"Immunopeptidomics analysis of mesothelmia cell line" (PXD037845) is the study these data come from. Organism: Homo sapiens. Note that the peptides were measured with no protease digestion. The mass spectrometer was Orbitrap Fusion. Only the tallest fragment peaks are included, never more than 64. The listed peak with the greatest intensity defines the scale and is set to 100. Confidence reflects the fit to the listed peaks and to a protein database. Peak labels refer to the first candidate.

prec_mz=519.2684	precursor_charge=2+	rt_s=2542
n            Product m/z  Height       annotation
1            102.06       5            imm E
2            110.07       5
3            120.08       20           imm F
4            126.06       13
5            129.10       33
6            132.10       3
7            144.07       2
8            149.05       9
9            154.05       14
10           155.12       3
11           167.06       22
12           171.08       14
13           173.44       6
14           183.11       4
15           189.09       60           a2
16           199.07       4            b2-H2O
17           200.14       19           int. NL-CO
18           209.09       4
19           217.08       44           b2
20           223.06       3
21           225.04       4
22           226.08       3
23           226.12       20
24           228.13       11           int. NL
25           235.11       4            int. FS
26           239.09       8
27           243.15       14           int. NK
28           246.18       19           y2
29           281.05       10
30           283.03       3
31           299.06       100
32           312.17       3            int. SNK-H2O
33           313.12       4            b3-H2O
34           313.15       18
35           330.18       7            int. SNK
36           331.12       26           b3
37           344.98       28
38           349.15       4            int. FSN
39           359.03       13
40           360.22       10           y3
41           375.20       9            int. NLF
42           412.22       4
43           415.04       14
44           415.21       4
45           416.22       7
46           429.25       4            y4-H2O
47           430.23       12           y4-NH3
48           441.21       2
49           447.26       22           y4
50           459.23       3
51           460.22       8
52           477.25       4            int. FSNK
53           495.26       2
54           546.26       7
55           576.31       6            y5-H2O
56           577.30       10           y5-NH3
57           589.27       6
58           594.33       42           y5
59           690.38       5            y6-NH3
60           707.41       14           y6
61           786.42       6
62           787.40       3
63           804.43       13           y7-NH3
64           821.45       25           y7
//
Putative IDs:
* SENLFSNKV [0.99]
Modifications: none | Calculated monoisotopic mass: 1036.5189 Da | Error: +3.2 ppm | Share of listed intensity explained: 51% | Bond coverage: 6 of 8 | Residues whose order the peaks leave open: S1-E2, K8-V9